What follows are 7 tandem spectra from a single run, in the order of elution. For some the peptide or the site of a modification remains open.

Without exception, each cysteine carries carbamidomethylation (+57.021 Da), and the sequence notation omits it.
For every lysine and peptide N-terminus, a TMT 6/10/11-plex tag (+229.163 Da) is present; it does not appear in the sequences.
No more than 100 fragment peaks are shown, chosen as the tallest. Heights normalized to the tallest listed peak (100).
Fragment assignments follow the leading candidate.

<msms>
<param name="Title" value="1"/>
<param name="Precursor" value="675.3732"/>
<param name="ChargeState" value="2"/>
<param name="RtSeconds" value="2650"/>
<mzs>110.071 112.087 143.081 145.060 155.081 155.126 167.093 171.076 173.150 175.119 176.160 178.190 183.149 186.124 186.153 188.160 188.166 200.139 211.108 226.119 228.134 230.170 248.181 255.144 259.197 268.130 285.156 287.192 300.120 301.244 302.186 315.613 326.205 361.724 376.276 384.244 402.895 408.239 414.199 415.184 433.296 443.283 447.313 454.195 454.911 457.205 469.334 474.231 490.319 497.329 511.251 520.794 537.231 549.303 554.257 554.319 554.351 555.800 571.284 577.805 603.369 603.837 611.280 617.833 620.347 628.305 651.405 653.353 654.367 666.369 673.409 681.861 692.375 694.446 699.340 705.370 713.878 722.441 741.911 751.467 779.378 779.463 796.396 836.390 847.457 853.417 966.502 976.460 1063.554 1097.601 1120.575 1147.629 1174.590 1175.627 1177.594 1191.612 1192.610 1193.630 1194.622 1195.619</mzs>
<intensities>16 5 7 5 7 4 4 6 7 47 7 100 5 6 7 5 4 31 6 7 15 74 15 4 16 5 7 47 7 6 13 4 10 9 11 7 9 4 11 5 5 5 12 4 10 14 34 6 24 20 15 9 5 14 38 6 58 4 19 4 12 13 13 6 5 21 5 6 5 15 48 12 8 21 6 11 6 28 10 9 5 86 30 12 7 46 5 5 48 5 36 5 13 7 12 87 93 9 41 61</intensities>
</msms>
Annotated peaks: 175.119 = y1, 474.231 = y4, 571.284 = y5, 628.305 = y6, 699.340 = y7, 796.396 = y8, 853.417 = y9, 966.502 = y10, 1063.554 = y11, 287.192 = b1, 384.244 = b2, 497.329 = b3, 554.351 = b4, 651.405 = b5, 722.441 = b6, 779.463 = b7, 1175.627 = b11, 457.205 = y4-NH3, 554.257 = y5-NH3, 611.280 = y6-NH3, 836.390 = y9-NH3, 259.197 = a1, 469.334 = a3, 694.446 = a6, 751.467 = a7, 1147.629 = a11, 666.369 = p-H2O++, 226.119 = internal-GPA, 268.130 = internal-GPP(ox), 300.120 = internal-P(ox)GE, 112.087 = R-NH3 immonium, 230.170 = whole tag
Match: GPIGPAGPP(ox)GER
Match confidence: favoured
Observed mass: 1348.732 Da

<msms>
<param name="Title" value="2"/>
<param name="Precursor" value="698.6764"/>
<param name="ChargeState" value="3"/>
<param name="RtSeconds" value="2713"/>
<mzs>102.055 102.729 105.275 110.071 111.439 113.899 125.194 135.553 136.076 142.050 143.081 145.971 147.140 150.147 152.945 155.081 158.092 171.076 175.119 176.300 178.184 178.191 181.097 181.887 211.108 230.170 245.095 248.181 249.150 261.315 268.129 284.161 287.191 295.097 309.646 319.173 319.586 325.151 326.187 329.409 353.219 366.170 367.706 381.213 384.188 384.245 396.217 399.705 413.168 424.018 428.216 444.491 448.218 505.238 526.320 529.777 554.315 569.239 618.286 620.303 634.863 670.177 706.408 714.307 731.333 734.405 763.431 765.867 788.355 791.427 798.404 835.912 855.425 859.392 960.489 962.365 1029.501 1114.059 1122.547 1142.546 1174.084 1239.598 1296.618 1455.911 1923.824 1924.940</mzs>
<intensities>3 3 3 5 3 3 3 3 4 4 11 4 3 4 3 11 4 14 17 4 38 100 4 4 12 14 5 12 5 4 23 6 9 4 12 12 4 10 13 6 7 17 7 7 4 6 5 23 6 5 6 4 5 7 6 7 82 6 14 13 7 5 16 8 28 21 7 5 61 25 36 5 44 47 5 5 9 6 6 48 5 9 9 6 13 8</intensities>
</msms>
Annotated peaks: 175.119 = y1, 319.173 = y3, 448.218 = y4, 505.238 = y5, 618.286 = y6, 309.646 = y6++, 731.333 = y7, 366.170 = y7++, 788.355 = y8, 859.392 = y9, 1029.501 = y11, 1142.546 = y12, 1239.598 = y13, 620.303 = y13++, 1296.618 = y14, 287.191 = b1, 384.245 = b2, 554.315 = b4, 798.404 = b6, 855.425 = b7, 1122.547 = b10, 158.092 = y1-NH3, 714.307 = y7-NH3, 734.405 = b6-CH4SO, 791.427 = b7-CH4SO, 526.320 = a4, 143.081 = internal-P(ox)G-CO, 155.081 = internal-GP, 171.076 = internal-P(ox)G, 211.108 = internal-PP(ox), 245.095 = internal-PM(ox), 268.129 = internal-PP(ox)G, 284.161 = internal-P(ox)GL, 325.151 = internal-GPP(ox)G, 381.213 = internal-PP(ox)GL, 413.168 = internal-P(ox)P(ox)GE, 569.239 = internal-PP(ox)GPM(ox)G, 102.055 = E immonium, 230.170 = whole tag
Match: GPP(ox)GPM(ox)GPP(ox)GLAGP(ox)P(ox)GESGR
Match confidence: favoured
Runners-up: GPP(ox)GP(ox)MGPP(ox)GLAGP(ox)P(ox)GESGR, outside chance
The doubt is over which residue is modified.
Observed mass: 2093.007 Da

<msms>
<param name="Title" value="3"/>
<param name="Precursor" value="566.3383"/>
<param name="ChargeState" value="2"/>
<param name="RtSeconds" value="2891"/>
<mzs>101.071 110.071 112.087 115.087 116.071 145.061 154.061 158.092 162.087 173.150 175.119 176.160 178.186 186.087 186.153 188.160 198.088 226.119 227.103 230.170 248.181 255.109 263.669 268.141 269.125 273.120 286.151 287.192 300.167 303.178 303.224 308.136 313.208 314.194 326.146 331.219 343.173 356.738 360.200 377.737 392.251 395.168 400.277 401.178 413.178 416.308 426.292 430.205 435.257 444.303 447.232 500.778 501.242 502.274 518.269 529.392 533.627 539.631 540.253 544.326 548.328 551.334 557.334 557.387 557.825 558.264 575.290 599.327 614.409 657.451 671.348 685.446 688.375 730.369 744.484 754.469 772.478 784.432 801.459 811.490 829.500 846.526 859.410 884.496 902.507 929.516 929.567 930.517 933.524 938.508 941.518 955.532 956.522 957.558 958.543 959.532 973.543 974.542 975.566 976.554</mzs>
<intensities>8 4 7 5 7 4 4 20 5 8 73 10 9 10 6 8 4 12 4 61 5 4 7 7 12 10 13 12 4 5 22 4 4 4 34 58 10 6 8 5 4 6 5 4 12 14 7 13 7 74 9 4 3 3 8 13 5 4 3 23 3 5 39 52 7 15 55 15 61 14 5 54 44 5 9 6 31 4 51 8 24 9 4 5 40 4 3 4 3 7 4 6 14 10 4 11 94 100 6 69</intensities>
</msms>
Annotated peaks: 175.119 = y1, 303.178 = y2, 360.200 = y3, 447.232 = y4, 518.269 = y5, 575.290 = y6, 688.375 = y7, 801.459 = y8, 331.219 = b1, 444.303 = b2, 557.387 = b3, 614.409 = b4, 685.446 = b5, 772.478 = b6, 829.500 = b7, 957.558 = b8, 158.092 = y1-NH3, 286.151 = y2-NH3, 343.173 = y3-NH3, 430.205 = y4-NH3, 501.242 = y5-NH3, 558.264 = y6-NH3, 671.348 = y7-NH3, 784.432 = y8-NH3, 426.292 = b2-H2O, 754.469 = b6-H2O, 811.490 = b7-H2O, 303.224 = a1, 416.308 = a2, 529.392 = a3, 657.451 = a5, 744.484 = a6, 929.567 = a8, 557.334 = p-H2O++, 557.825 = p-NH3++, 145.061 = internal-SG, 186.087 = internal-GQ, 255.109 = internal-SGQ-H2O, 273.120 = internal-SGQ, 101.071 = Q immonium, 112.087 = R-NH3 immonium, 230.170 = whole tag
Match: TLIGASGQR
Match confidence: secure
Modifications: only the fixed ones; Precursor mass error: +0.9 ppm; Matched intensity: 58%; Bonds covered: 8 of 8; Protein match: Complement C3 (C3, P01024); Observed mass: 1130.662 Da

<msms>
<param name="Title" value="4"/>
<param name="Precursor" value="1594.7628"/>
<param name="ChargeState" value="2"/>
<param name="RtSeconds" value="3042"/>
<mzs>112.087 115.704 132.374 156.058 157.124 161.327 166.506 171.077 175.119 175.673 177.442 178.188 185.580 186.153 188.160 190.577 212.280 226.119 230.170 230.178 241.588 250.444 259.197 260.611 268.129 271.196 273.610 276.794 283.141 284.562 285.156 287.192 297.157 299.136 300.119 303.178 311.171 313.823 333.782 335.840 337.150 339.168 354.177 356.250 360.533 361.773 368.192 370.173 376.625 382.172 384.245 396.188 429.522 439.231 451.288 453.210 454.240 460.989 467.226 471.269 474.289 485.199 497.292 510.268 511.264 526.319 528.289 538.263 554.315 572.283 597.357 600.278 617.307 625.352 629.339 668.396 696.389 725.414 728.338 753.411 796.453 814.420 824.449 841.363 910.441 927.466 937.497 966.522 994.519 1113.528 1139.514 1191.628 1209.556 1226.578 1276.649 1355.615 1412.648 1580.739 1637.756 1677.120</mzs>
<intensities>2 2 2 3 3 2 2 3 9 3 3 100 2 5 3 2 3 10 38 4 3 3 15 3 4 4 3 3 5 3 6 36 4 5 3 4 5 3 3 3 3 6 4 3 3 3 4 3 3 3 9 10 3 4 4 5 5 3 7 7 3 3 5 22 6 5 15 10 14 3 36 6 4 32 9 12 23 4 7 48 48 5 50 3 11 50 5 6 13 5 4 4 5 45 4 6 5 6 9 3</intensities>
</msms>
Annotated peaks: 175.119 = y1, 303.178 = y3, 471.269 = y5, 528.289 = y6, 629.339 = y7, 814.420 = y9, 927.466 = y10, 1113.528 = y12, 1226.578 = y13, 1355.615 = y14, 1412.648 = y15, 1580.739 = y17, 1637.756 = y18, 287.192 = b1, 384.245 = b2, 497.292 = b3, 554.315 = b4, 625.352 = b5, 696.389 = b6, 753.411 = b7, 824.449 = b8, 937.497 = b9, 994.519 = b10, 1276.649 = b13, 454.240 = y5-NH3, 511.264 = y6-NH3, 910.441 = y10-NH3, 1209.556 = y13-NH3, 259.197 = a1, 356.250 = a2, 526.319 = a4, 597.357 = a5, 668.396 = a6, 725.414 = a7, 796.453 = a8, 966.522 = a10, 171.077 = internal-P(ox)G, 226.119 = internal-PQ, 268.129 = internal-PP(ox)G, 283.141 = internal-GPQ, 297.157 = internal-PAGA, 299.136 = internal-P(ox)GQ, 300.119 = internal-GEP(ox), 339.168 = internal-PP(ox)GA, 354.177 = internal-QGPA, 370.173 = internal-P(ox)GAAG, 396.188 = internal-P(ox)GPQ, 453.210 = internal-P(ox)GPQG, 467.226 = internal-PP(ox)GAAG, 600.278 = internal-P(ox)GPQGF, 112.087 = R-NH3 immonium, 230.170 = whole tag
Match: GPP(ox)GAAGAP(ox)GPQGFQGPAGEP(ox)GEP(ox)GQTGPAGAR
Match confidence: favoured
Observed mass: 3187.511 Da

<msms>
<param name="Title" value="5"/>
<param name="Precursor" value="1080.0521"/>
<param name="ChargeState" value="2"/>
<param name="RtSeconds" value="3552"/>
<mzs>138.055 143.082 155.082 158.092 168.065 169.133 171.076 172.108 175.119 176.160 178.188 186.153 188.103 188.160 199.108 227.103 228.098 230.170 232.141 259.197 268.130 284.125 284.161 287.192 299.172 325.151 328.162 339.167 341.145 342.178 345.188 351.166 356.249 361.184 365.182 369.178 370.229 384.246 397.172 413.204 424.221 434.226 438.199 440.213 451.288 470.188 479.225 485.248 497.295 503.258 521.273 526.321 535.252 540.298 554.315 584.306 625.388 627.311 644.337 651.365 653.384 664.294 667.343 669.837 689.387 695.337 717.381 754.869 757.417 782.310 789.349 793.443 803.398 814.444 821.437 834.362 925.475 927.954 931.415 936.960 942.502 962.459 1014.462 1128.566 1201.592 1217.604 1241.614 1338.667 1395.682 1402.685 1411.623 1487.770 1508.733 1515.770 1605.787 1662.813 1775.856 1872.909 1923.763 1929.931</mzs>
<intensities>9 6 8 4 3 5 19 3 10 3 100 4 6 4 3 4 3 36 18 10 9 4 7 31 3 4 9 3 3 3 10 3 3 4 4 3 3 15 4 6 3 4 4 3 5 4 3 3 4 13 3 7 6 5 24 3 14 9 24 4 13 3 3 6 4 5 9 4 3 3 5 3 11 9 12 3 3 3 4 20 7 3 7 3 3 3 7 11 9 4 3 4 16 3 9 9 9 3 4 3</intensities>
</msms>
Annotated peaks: 175.119 = y1, 232.141 = y2, 361.184 = y3, 644.337 = y6, 757.417 = y7, 814.444 = y8, 942.502 = y9, 1128.566 = y11, 1241.614 = y12, 1338.667 = y13, 669.837 = y13++, 1395.682 = y14, 1508.733 = y15, 754.869 = y15++, 1605.787 = y16, 803.398 = y16++, 1662.813 = y17, 1775.856 = y18, 1872.909 = y19, 936.960 = y19++, 287.192 = b1, 384.246 = b2, 497.295 = b3, 554.315 = b4, 651.365 = b5, 821.437 = b7, 1217.604 = b11, 1402.685 = b13, 1515.770 = b14, 158.092 = y1-NH3, 627.311 = y6-NH3, 925.475 = y9-NH3, 927.954 = y19-H2O++, 259.197 = a1, 356.249 = a2, 526.321 = a4, 793.443 = a7, 1487.770 = a14, 143.082 = internal-P(ox)G-CO, 155.082 = internal-GP, 171.076 = internal-P(ox)G, 268.130 = internal-PP(ox)G, 284.161 = internal-GLP(ox), 299.172 = internal-QGL, 325.151 = internal-GPP(ox)G, 365.182 = internal-PP(ox)GP, 397.172 = internal-PP(ox)GE, 413.204 = internal-P(ox)GLE, 438.199 = internal-P(ox)GPP(ox)G, 535.252 = internal-PP(ox)GPP(ox)G, 230.170 = whole tag
Match: GPP(ox)GPP(ox)GPP(ox)GEQGLP(ox)GLEGR
Match confidence: favoured
Observed mass: 2158.090 Da

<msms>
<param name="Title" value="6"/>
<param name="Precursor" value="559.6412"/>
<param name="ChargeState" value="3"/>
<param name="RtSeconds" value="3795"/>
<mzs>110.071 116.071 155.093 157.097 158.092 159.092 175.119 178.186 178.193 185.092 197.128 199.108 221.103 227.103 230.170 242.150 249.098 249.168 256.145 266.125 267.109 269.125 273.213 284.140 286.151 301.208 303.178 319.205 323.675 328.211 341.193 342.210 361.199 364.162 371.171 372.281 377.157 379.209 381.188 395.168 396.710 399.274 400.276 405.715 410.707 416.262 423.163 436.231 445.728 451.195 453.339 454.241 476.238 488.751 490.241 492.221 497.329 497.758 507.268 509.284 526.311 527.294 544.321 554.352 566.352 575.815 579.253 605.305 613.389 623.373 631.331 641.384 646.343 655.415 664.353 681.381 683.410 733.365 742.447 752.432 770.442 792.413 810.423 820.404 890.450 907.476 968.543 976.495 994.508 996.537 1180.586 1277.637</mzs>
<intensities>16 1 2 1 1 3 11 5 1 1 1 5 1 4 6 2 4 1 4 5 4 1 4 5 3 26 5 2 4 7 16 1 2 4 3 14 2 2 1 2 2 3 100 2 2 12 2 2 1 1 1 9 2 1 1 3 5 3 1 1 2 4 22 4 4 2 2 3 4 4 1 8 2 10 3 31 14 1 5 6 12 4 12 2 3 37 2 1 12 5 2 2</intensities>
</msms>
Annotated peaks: 175.119 = y1, 303.178 = y2, 416.262 = y3, 544.321 = y4, 681.381 = y5, 341.193 = y5++, 810.423 = y6, 405.715 = y6++, 907.476 = y7, 454.241 = y7++, 994.508 = y8, 497.758 = y8++, 1180.586 = y9, 1277.637 = y10, 301.208 = b1, 400.276 = b2, 497.329 = b3, 683.410 = b4, 770.442 = b5, 996.537 = b7, 631.331 = b9++, 158.092 = y1-NH3, 286.151 = y2-NH3, 526.311 = y4-H2O, 527.294 = y4-NH3, 664.353 = y5-NH3, 792.413 = y6-H2O, 396.710 = y6-H2O++, 890.450 = y7-NH3, 445.728 = y7-NH3++, 976.495 = y8-H2O, 488.751 = y8-H2O++, 752.432 = b5-H2O, 273.213 = a1, 372.281 = a2, 655.415 = a4, 742.447 = a5, 968.543 = a7, 157.097 = internal-SP-CO, 185.092 = internal-SP, 197.128 = internal-VP, 199.108 = internal-PE-CO, 227.103 = internal-PE, 242.150 = internal-QL, 249.098 = internal-EH-H2O, 256.145 = internal-PW-CO, 266.125 = internal-HQ, 267.109 = internal-EH, 284.140 = internal-PW, 364.162 = internal-PEH, 371.171 = internal-PWS, 377.157 = internal-EHQ-H2O, 379.209 = internal-HQL, 395.168 = internal-EHQ, 451.195 = internal-SPEH, 492.221 = internal-PEHQ, 507.268 = internal-HQLQ, 605.305 = internal-PEHQL, 733.365 = internal-PEHQLQ, 110.071 = H immonium, 159.092 = W immonium, 230.170 = whole tag
Match: AVPWSPEHQLQR
Match confidence: secure
Modifications: only the fixed ones; Precursor mass error: +1.2 ppm; Matched intensity: 87%; Bonds covered: 11 of 11; Protein match: Amine oxidase [copper-containing] 3 (AOC3, Q16853); Observed mass: 1675.902 Da

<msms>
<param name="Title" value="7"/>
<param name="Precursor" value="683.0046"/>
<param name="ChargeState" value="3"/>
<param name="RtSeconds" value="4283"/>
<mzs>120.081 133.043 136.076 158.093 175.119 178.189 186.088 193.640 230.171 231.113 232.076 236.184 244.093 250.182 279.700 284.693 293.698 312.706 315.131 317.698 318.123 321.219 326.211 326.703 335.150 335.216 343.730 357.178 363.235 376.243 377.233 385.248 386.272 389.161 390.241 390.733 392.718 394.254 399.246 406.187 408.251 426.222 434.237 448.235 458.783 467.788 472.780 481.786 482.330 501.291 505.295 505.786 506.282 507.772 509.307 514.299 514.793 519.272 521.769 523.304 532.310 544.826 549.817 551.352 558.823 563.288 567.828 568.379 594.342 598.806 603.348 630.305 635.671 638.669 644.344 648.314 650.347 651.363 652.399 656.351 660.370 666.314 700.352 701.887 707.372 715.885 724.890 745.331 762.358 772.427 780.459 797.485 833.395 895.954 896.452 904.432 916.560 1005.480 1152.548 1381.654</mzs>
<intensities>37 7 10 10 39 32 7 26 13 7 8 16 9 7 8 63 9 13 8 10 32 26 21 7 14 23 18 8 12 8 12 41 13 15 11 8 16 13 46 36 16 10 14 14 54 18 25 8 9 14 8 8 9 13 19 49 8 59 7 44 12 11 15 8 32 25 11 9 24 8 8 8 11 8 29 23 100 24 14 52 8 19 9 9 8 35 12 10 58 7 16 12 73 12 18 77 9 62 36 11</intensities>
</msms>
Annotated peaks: 175.119 = y1, 335.150 = y2, 406.187 = y3, 519.272 = y4, 648.314 = y5, 762.358 = y6, 833.395 = y7, 904.432 = y8, 1005.480 = y9, 1152.548 = y10, 1381.654 = y12, 386.272 = b1, 193.640 = b1++, 250.182 = b2++, 448.235 = b5++, 521.769 = b6++, 700.352 = b10++, 158.093 = y1-NH3, 318.123 = y2-NH3, 389.161 = y3-NH3, 630.305 = y5-H2O, 745.331 = y6-NH3, 482.330 = b2-NH3, 568.379 = b3-H3PO4, 284.693 = b3-H3PO4++, 335.216 = b4-H3PO4++, 797.485 = b5-H3PO4, 399.246 = b5-H3PO4++, 472.780 = b6-H3PO4++, 523.304 = b7-H3PO4++, 563.288 = b7-H2O++, 558.823 = b8-H3PO4++, 598.806 = b8-H2O++, 594.342 = b9-H3PO4++, 651.363 = b10-H3PO4++, 715.885 = b11-H3PO4++, 772.427 = b12-H3PO4++, 650.347 = p-H3PO4+++, 186.088 = internal-AN, 232.076 = internal-AC, 244.093 = internal-NE, 315.131 = internal-ANE, 357.178 = internal-NEL, 120.081 = F immonium, 133.043 = C(cam) immonium, 230.171 = whole tag
Match: RLS(ph)TQFTAANELACR
Match confidence: secure
Modifications: phosphorylation on S3; Precursor mass error: -0.0 ppm; Matched intensity: 59%; Bonds covered: 13 of 14; Protein match: Perilipin-1 (PLIN1, O60240); Observed mass: 2045.992 Da

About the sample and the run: Sample origin: Homo sapiens. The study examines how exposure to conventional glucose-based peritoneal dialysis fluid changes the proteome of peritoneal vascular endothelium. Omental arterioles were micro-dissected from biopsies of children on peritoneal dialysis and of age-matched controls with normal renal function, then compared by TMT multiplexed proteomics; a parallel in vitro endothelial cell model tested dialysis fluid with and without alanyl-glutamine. Micro-dissected arteriolar rings lysed in urea/thiourea/CHAPS buffer, FASP tryptic digestion, TMT 10-plex labelling, pooled, high-pH reverse-phase offline fractionation, low-pH nano-LC-MS/MS with data-dependent top-15 HCD on Orbitrap. Digestion protease: trypsin. Instrument and fragmentation method: Q Exactive, HCD.